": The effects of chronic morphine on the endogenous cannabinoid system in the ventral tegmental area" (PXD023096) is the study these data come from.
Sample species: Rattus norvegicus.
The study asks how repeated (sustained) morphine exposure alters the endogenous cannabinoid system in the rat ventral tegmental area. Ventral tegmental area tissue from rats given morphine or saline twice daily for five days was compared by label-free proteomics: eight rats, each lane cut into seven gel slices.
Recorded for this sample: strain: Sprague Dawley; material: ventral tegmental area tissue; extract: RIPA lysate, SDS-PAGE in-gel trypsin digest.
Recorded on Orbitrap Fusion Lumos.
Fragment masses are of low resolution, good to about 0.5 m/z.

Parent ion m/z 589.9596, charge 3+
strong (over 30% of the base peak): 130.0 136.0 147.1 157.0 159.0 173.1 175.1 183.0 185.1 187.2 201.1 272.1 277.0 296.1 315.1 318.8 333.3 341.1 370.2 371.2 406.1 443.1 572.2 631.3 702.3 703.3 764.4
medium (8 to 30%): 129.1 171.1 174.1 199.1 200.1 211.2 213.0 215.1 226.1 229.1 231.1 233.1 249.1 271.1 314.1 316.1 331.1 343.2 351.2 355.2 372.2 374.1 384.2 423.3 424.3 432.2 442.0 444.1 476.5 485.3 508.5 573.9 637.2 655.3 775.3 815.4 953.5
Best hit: EALM[+15.9949]EEYAIAAQVWK
Estimated probability: 0.99
Theoretical neutral mass: 1766.8549 Da
Precursor error: +1.2 ppm
Explained intensity: 34%
Organism: Rattus norvegicus
Neutral mass: 1766.857 Da
Residues whose order the peaks leave open: E1-A2, M4-Y7, A11-Q12
Interpreted peaks:
ion	m/z
y6+	702.3
imm(Y)	136.0
y2+	333.3
b2+	201.1
y5+	631.3
y1+	147.1
y6+ M+1	703.3
imm(W)	159.0
y2-H2O+	315.1
a2+	173.1
y7+	815.4
y3+	432.2
b8+	953.5
b7++	442.0
b3+	314.1
y1-H2O+	129.1